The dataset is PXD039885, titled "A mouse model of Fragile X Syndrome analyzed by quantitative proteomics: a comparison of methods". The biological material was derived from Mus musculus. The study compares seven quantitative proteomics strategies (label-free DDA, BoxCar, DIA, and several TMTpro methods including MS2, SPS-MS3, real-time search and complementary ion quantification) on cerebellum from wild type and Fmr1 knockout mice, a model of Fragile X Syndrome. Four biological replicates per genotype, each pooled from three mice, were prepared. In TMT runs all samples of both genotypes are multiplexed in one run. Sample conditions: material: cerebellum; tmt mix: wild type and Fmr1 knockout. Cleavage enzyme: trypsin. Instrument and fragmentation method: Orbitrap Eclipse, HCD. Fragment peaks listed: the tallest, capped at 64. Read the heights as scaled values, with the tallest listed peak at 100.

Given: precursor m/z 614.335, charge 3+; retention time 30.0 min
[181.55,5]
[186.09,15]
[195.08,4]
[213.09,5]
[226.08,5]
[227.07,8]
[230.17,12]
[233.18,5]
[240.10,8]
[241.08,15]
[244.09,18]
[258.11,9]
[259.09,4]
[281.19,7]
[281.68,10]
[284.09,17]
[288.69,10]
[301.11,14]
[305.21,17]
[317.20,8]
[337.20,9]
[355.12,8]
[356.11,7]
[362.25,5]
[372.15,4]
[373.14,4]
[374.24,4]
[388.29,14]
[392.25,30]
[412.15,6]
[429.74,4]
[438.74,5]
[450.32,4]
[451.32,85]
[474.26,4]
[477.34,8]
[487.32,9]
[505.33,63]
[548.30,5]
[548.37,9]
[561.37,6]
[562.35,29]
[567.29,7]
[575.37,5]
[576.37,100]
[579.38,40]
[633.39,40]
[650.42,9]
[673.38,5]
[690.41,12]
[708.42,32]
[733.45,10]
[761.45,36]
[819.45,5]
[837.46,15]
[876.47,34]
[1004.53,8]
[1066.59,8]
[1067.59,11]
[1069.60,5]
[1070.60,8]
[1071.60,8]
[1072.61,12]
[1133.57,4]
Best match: [+304.2071]-SLAGQDQEEQK[+304.2071] - 99%
PTMs: a TMTpro tag on the N-terminus and a TMTpro tag on K11 | Molecular formula: C65[13C]14H131N17[15N]4O28 | Theoretical neutral mass: 1839.9824 Da | Intensity explained: 76% | Bond coverage: 10 of 10 | Organism: Mus musculus | Order not shown by the fragments: none
Fragment matches: 186.09: internal GQ, 240.10: internal QE-18, 241.08: internal EE-18, 244.09: internal QD, 258.11: internal QE, 259.09: internal EE, 281.68: y2-17^2, 301.11: internal GQD, 305.21: whole tag, 355.12: internal DQE-18, 372.15: internal QDQ, 373.14: internal DQE, 392.25: b1, 451.32: y1, 474.26: y5-18^2, 477.34: a2, 487.32: b2-18, 505.33: b2, 548.37: a3, 561.37: y2-18, 562.35: y2-17, 576.37: b3, 579.38: y2, 633.39: b4, 690.41: y3-18, 708.42: y3, 733.45: a5, 761.45: b5, 819.45: y4-18, 837.46: y4, 876.47: b6, 1004.53: b7, 1133.57: b8